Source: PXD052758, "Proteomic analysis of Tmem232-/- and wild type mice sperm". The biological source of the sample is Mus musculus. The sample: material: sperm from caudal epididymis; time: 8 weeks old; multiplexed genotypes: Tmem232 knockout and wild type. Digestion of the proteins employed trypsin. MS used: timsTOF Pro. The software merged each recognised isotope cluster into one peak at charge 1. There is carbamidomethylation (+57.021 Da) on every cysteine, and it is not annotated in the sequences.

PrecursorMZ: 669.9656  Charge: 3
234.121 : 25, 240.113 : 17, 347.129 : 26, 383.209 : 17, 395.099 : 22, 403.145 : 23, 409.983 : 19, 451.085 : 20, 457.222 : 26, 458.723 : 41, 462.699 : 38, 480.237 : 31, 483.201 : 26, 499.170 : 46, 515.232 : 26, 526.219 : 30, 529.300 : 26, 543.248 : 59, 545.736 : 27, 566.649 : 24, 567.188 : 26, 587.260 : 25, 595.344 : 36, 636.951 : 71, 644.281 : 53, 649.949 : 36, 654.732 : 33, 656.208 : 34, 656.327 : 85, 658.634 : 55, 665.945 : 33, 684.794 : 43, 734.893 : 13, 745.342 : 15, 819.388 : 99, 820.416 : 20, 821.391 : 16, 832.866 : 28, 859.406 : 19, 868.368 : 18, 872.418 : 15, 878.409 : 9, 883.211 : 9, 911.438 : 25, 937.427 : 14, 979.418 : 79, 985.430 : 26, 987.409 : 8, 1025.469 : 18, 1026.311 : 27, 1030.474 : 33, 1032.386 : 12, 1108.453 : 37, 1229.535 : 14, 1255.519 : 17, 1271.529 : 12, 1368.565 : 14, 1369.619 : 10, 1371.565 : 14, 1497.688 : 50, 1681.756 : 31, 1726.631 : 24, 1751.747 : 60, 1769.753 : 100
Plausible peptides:
#1 THSGEKPYECYICHAR (almost certain)
Modified residues: only the fixed ones | Formula: C85H126N26O27S2 | Matched intensity: 36% | Cleavages seen: 9 of 15 | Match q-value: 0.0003 | Source protein: Transcriptional repressor CTCF (Ctcf, Q61164) | Protein positions: 400-415 | Protein's organism: Mus musculus | Residues the ladder does not order: T1-H2, S3-K6, H14-R16
Matched peaks:
383.209 y3+
515.232 b9++
526.219 y4-NH3+
543.248 y4+
545.736 y8-H2O++
656.327 y5+
684.794 y10++
819.388 y6+
832.866 y13-H2O++
979.418 y7+
1108.453 y8+
1271.529 y9+
1368.565 y10+
1751.747 y14-H2O+
1769.753 y14+